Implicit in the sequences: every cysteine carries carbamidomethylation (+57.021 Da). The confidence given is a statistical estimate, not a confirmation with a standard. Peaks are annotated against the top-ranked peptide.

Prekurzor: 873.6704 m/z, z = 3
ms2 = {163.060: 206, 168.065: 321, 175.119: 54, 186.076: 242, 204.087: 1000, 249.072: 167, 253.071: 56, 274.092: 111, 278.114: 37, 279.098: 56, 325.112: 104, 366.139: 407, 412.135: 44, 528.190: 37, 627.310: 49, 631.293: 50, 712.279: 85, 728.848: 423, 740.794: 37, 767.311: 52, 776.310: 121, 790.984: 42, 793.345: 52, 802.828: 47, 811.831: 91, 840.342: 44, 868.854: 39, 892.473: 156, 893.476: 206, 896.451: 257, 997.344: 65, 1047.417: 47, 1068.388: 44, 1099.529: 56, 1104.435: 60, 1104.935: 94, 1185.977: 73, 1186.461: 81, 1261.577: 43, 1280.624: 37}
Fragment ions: 249.072 y2 +DD, 412.135 y3 +Y, 997.344 y11, 1068.388 y12 +A, 712.279 b18++, 740.794 b19++ +G, 776.310 b20++ +A, 811.831 b21++ +A, 840.342 b22++ +G, 868.854 b23++ +G, 1047.417 b28++, 1104.435 b29++ +N, 1185.977 b30++ +Y, 767.311 b20-H2O++, 802.828 b21-H2O++, 1104.935 b29++ 13C
Possible peptides:
#1 TDNAGDQHGGGGGGGGGAGAAGGGGGGENYDD (prob. 0.90)
Theoretical neutral mass: 2617.9886 Da
Mass error: +0.3 ppm
Share of listed intensity explained: 21%
Cleavages seen: 9 of 31
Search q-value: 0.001
Order taken from the database: T1-A18, G24-E28

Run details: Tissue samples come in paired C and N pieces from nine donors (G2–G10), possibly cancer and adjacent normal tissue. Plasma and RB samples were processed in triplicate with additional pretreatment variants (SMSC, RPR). The digest was prepared with trypsin. Fragmentation was carried out by HCD.